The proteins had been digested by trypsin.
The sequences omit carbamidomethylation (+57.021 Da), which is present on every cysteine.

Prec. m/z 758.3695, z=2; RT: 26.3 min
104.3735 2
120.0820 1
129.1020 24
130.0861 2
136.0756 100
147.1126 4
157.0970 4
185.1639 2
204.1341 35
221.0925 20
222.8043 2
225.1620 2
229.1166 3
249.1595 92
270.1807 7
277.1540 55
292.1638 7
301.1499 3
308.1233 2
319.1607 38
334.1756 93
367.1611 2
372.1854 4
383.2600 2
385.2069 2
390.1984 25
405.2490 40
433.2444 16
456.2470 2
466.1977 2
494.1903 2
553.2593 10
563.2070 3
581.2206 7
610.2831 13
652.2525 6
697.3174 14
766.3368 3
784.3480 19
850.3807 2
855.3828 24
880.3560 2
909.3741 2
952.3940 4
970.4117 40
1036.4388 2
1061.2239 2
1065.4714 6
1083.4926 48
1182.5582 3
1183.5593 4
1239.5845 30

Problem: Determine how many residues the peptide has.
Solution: 15 amino acid residues.

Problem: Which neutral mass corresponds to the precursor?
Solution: By the relation M = (m/z − 1.00728) × 2, M is 1514.724 Da.

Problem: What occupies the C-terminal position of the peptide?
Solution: Residue: lysine (K).

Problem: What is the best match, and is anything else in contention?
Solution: IYGVIDASSGYAN(+0.98)GK, 99%

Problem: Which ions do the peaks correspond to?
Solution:
| m/z | ion |
|---|---|
| 147.1126 | y1 |
| 204.1341 | y2 |
| 319.1607 | y3 |
| 390.1984 | y4 |
| 553.2593 | y5 |
| 610.2831 | y6 |
| 697.3174 | y7 |
| 784.3480 | y8 |
| 855.3828 | y9 |
| 970.4117 | y10 |
| 1083.4926 | y11 |
| 1182.5582 | y12 |
| 1239.5845 | y13 |
| 277.1540 | b2 |
| 334.1756 | b3 |
| 433.2444 | b4 |
| 129.1020 | y1-H2O |
| 130.0861 | y1-NH3 |
| 301.1499 | y3-H2O |
| 372.1854 | y4-H2O |
| 766.3368 | y8-H2O |
| 952.3940 | y10-H2O |
| 249.1595 | a2 |
| 405.2490 | a4 |
| 157.0970 | int. GV |
| 221.0925 | int. YG |
| 229.1166 | int. ID |
| 270.1807 | int. GVI |
| 308.1233 | int. SGY |
| 385.2069 | int. GVID |
| 136.0756 | imm(Y) |
| 1183.5593 | y12 iso1 |

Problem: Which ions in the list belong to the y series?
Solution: y1, y2, y3, y4, y5, y6, y7, y8, y9, y10, y11, y12 and y13.

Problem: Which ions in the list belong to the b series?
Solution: b2, b3 and b4.